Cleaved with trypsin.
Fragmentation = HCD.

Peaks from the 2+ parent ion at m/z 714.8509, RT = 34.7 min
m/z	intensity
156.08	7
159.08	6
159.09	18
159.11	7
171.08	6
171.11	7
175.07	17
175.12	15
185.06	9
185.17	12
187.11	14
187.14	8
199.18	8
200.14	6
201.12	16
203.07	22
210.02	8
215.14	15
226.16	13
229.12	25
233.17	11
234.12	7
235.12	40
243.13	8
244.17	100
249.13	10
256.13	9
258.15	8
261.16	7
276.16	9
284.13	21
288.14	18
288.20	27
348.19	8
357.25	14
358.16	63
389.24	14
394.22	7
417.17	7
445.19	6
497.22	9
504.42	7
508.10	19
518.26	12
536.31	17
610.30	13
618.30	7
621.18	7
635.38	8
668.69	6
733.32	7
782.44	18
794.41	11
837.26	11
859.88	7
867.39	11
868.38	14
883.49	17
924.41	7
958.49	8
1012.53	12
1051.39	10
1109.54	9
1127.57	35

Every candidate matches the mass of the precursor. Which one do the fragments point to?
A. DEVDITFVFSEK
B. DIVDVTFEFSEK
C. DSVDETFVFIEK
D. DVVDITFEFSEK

C - DSVDETFVFIEK. Matching b and y ions: 1 for A, 2 for B, 10 for C and 1 for D.

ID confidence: 99%
Matched peaks: 1127.57 = y9; 203.07 = b2; 284.13 = b3-H2O; 782.44 = y6; 175.07 = a2; 883.49 = y7; 536.31 = y4; 389.24 = y3; 1012.53 = y8; 1109.54 = y9-H2O; 276.16 = y2; 185.06 = b2-H2O; 348.19 = internal-TFV; 258.15 = y2-H2O; 635.38 = y5; 417.17 = b4; 445.19 = internal-VDET